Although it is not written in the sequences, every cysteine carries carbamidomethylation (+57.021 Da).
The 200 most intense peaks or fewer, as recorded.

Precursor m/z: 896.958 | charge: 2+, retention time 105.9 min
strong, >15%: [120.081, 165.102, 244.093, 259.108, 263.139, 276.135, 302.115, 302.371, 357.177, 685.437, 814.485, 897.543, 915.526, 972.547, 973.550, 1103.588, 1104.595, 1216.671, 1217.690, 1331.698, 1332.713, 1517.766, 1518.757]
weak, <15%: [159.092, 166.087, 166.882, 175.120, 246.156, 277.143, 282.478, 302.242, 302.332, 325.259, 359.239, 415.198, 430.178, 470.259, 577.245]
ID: FQWDIMGTENLVIAR
Reliability: 0.99
Runners-up: none
Chemical formula: C81H125N21O23S; Calculated mass: 1791.8978 Da; Bonds covered: 11 of 14; Protein match: Mitochondrial 2-methylisocitrate lyase ICL2 (ICL2, Q12031); Residues whose order the peaks leave open: F1-Q2, N10-V12
What each peak is:
  120.081 Imm-F
  159.092 Imm-W
  175.120 y1
  244.093 int. EN
  246.156 y2
  259.108 b2-NH3
  276.135 b2
  302.115 int. WD
  357.177 int. ENL
  359.239 y3
  415.198 int. WDI
  577.245 b4
  685.437 y6
  814.485 y7
  915.526 y8
  972.547 y9
  973.550 y9 M+1
  1103.588 y10
  1104.595 y10 M+1
  1216.671 y11
  1331.698 y12
  1332.713 y12 M+1
  1517.766 y13
  1518.757 y13 M+1

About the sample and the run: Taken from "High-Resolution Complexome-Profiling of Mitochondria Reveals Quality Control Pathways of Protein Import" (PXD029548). The biological source of the sample is Saccharomyces cerevisiae. The sample was digested using trypsin. Instrument | Orbitrap Exploris 480.